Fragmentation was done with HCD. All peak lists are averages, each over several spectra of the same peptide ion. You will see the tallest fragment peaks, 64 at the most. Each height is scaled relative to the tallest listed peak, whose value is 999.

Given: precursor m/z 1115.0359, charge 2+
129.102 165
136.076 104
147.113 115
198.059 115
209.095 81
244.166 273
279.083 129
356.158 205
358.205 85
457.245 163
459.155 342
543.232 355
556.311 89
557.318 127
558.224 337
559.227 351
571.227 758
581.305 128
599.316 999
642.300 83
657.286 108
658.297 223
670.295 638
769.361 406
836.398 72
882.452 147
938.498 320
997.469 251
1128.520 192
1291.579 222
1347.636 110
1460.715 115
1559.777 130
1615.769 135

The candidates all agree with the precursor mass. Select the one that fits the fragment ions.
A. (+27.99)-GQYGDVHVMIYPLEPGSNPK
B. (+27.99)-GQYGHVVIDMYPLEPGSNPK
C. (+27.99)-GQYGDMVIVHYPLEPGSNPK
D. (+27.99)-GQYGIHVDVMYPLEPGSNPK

(+27.99)-GQYGHVVIDMYPLEPGSNPK, choice B. For the b and y ions, the match counts are 7 for A, 15 for B, 7 for C and 8 for D.

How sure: secure, 99%
Labelled peaks: y1-18 (129.102); immonium Y (136.076); y1 (147.113); y2 (244.166); int PGSN (356.158); y3 (358.205); a5 (543.232); b5 (571.227); y6-18 (581.305); y6 (599.316); a6 (642.300); b6 (670.295); b7 (769.361); b8 (882.452); y9 (938.498); b9 (997.469); b10 (1128.520); b11 (1291.579); y12 (1347.636); y13 (1460.715); y14 (1559.777)